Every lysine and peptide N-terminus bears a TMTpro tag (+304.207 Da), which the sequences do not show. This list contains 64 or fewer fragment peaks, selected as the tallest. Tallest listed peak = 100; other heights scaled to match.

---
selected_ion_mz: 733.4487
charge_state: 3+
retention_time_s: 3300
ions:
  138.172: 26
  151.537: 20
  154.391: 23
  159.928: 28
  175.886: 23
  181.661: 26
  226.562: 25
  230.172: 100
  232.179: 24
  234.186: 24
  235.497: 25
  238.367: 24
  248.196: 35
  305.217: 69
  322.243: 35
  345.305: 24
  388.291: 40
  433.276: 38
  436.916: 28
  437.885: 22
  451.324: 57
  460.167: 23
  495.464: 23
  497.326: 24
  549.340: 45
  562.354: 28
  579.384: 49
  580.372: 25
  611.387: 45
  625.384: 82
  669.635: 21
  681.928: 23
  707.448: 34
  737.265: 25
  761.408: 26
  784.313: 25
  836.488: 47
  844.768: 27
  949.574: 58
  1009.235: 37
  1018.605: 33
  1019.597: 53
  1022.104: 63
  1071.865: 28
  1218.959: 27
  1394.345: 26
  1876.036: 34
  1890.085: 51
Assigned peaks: [(451.32, "y1"), (579.38, "y2"), (707.45, "y3"), (836.49, "y4"), (949.57, "y5"), (433.28, "b1"), (497.33, "b3^2"), (625.38, "b5^2"), (681.93, "b6^2"), (562.35, "y2-NH3"), (305.22, "whole tag")]
Potential peptides: {"QKQQQLEQQK": "almost certain, 99%"}
Chemical formula: C77[13C]21H167N21[15N]6O28
Precursor error: +11.0 ppm
Matched intensity: 30%
Bonds covered: 7 of 9
Species: Mus musculus
Measured neutral mass: 2197.324 Da
Stretches of unproven order: K2-Q3

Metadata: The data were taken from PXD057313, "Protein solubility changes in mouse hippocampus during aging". Species sampled: Mus musculus. Sample details: run type: fraction series; material: hippocampus; fraction: 6. Digestion: trypsin. Fragmentation was carried out by HCD, with Orbitrap Exploris 480 as the instrument.